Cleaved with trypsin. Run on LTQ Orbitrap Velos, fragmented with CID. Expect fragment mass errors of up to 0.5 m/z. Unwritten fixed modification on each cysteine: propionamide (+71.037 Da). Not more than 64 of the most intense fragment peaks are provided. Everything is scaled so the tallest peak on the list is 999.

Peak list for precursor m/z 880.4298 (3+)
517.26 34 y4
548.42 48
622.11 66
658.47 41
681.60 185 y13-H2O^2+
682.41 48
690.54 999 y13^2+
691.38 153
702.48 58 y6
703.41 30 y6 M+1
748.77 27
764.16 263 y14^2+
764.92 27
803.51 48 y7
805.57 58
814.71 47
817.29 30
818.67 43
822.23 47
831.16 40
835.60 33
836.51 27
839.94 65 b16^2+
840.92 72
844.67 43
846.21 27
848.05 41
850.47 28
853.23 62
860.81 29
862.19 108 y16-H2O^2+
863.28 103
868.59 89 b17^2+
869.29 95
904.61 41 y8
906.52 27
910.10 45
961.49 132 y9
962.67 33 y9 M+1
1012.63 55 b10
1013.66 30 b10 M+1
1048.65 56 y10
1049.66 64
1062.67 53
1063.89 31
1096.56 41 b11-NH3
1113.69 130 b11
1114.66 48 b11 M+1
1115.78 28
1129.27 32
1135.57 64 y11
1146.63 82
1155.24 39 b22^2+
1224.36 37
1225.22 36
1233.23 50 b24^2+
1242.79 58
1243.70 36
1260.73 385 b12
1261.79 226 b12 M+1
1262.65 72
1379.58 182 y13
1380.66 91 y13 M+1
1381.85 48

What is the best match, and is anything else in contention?
LGALKGDDELTFPM[Oxidation]SSGTTNAWGVR - 99%

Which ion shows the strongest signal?
m/z 690.54 is identified as y13^2+, representing the last 13 residues (PMSSGTTNAWGVR), charge 2+.

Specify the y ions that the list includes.
y4, y6, y7, y8, y9, y10, y11, y13 and y14.

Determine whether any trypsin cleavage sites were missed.
The missed-cleavage count is 1, with no cut after K5.

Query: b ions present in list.
b10, b11, b12, b16, b17, b22 and b24.